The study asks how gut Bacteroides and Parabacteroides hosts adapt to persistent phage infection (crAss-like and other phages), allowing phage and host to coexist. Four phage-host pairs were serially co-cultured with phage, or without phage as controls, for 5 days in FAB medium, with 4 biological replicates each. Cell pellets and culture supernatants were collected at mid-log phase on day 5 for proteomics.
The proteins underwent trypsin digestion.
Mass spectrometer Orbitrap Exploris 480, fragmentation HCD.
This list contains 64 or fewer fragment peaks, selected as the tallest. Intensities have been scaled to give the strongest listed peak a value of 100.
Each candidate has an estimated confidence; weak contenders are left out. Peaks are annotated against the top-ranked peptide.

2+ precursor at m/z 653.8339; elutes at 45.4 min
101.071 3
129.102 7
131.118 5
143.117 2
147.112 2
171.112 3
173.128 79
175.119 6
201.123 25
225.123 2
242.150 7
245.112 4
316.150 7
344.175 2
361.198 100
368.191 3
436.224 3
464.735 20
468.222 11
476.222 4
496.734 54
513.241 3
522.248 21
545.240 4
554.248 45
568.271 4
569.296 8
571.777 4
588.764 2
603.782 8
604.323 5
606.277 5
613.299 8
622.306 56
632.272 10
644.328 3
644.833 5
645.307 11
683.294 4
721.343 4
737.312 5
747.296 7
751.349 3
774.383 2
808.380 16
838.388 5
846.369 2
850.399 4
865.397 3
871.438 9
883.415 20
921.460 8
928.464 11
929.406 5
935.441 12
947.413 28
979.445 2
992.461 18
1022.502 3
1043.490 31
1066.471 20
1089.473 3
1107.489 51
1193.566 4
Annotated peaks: y1 at 175.119 | y7 at 721.343 | y8 at 808.380 | y9 at 921.460 | y10 at 1022.502 | y12 at 1193.566 | b2 at 171.112 | b4-H2O at 368.191 | b6-NH3 at 569.296 | b10-NH3 at 929.406 | a2 at 143.117 | prec-H2O++ at 644.833
Shortlist:
- IGNTLSDSGTVSR, 90%
Calculated mass: 1305.6525 Da
Share of listed intensity explained: 8%
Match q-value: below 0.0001
Observed mass: 1305.653 Da
Stretches of unproven order: D7-S12